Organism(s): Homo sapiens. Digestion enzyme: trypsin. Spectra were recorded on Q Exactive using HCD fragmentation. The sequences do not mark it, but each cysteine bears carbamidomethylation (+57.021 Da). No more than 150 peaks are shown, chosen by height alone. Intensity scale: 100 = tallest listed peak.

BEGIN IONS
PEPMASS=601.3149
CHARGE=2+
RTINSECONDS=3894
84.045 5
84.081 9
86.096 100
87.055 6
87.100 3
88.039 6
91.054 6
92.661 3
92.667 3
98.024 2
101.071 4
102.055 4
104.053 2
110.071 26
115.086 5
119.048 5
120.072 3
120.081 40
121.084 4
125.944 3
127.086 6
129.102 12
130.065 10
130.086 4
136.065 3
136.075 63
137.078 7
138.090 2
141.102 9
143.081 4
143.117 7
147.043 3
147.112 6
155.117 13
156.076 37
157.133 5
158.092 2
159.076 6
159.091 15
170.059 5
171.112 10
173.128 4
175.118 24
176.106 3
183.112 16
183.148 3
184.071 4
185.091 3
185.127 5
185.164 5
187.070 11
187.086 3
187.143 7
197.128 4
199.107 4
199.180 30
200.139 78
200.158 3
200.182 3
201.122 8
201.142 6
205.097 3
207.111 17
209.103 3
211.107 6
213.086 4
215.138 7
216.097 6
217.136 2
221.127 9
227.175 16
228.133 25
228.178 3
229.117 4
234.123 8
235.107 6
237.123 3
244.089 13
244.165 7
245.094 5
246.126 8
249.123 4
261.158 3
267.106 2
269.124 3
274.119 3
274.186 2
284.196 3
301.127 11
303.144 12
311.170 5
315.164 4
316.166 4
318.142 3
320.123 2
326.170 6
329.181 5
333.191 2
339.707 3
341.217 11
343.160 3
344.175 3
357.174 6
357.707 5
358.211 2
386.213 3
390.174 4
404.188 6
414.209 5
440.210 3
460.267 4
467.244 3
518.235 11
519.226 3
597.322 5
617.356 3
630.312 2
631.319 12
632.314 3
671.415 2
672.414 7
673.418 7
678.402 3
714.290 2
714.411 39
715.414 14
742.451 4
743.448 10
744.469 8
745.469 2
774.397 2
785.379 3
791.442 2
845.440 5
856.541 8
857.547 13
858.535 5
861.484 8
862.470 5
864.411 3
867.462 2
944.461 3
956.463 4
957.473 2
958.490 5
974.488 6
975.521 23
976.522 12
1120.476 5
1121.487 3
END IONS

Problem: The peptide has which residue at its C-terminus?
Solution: H, histidine.

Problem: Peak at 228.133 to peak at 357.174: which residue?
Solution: Measured gap 129.041 versus residue mass 129.043: a match to glutamate (E).

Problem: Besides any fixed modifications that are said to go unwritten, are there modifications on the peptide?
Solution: No.

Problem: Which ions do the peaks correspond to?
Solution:
156.076 → y1
303.144 → y2
404.188 → y3
518.235 → y4
631.319 → y5
316.166 → y5++
845.440 → y7
974.488 → y8
228.133 → b2
357.174 → b3
211.107 → b2-NH3
440.210 → b4-H2O
87.055 → a1
200.139 → a2
329.181 → a3
341.217 → internal IIN
84.045 → E-H2O immonium
86.096 → L/I immonium
102.055 → E immonium
110.071 → H immonium
120.081 → F immonium
87.100 → L/I immonium isotope
121.084 → F immonium isotope

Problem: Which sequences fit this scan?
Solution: NIETIINTFH (99%)

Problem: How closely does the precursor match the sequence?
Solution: The m/z calculates to 601.3142, so the error is +1.1 ppm.

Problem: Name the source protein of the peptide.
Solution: Protein S100-A9 (S100A9, P06702), residues 11 to 20.

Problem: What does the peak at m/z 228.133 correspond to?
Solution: Ion b2 is the peak at m/z 228.133: the first 2 residues (NI), charge 1+.